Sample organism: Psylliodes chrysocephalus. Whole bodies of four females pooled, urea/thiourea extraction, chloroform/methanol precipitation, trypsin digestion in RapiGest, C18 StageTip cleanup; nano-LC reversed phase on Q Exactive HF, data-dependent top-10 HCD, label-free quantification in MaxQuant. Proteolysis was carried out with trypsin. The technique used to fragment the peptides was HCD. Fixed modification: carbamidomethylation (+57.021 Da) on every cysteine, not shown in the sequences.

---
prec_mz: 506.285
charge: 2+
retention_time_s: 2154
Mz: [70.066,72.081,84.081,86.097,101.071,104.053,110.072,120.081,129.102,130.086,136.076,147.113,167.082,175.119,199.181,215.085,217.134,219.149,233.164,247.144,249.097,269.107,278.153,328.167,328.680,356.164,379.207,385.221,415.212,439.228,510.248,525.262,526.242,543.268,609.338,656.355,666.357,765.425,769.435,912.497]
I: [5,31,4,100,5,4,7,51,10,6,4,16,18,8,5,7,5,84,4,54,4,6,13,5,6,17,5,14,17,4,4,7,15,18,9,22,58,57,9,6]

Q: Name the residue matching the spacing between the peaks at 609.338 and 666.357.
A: With a residue mass of 57.021, glycine (G) matches the gap of 57.019.

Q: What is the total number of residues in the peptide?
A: The peptide has 9 residues.

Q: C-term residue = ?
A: R, that is, arginine.

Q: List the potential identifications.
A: VFVGGLTYR, 0.99

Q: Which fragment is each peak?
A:
m/z 175.119: y1
m/z 439.228: y3
m/z 609.338: y5
m/z 666.357: y6
m/z 765.425: y7
m/z 912.497: y8
m/z 247.144: b2
m/z 385.221: b4-H2O
m/z 219.149: a2
m/z 72.081: imm. V
m/z 86.097: imm. L/I
m/z 120.081: imm. F
m/z 136.076: imm. Y

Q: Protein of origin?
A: RRM domain-containing protein (PSYICH_LOCUS4286, A0A9P0CPG9), residues 7 to 15.

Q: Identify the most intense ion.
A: m/z 86.097 represents imm. L/I, namely the immonium ion of leucine or isoleucine.

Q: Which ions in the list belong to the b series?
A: b2.

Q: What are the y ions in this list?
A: y1, y3, y5, y6, y7 and y8.